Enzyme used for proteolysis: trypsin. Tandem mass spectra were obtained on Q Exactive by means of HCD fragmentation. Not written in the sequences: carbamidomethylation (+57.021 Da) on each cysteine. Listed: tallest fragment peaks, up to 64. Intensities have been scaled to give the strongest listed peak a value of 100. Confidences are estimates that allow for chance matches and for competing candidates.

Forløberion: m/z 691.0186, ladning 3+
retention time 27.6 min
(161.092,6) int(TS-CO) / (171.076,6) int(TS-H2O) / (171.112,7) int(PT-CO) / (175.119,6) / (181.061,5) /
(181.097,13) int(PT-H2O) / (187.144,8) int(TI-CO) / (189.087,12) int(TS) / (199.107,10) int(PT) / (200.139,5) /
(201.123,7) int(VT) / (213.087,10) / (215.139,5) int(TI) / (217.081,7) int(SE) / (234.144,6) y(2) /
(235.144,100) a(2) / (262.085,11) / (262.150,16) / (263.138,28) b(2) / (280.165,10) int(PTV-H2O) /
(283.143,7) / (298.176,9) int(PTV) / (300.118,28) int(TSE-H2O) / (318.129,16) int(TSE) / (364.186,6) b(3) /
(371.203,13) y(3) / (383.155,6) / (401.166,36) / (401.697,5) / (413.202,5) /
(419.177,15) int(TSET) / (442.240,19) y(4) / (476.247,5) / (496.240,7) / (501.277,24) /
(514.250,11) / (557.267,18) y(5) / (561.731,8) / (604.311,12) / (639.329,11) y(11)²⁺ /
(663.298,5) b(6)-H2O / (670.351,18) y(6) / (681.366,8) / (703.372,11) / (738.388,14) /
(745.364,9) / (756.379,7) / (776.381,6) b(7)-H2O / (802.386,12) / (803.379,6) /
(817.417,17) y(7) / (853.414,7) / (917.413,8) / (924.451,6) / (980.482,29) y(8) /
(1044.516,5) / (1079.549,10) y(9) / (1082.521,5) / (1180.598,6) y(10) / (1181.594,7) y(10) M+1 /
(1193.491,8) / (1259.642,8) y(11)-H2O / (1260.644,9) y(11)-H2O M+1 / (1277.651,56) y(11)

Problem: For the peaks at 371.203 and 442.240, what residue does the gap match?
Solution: Gap of 71.037 observed, consistent with residue mass 71.037 for alanine (A).

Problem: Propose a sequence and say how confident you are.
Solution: YVTSETIPTVYFIDAHSK 0.99

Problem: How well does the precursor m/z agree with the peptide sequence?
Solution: The theoretical m/z is 691.0176, which gives an error of +1.4 ppm.

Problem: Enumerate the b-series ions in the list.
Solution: b2 and b3.

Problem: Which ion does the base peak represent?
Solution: Peak at m/z 235.144, assigned a(2): the first 2 residues (YV), charge 1+, minus CO.

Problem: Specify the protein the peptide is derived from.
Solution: ABC-type uncharacterized transport system (Cthe_2708, A3DIX8, Acetivibrio thermocellus), residues 169 to 186.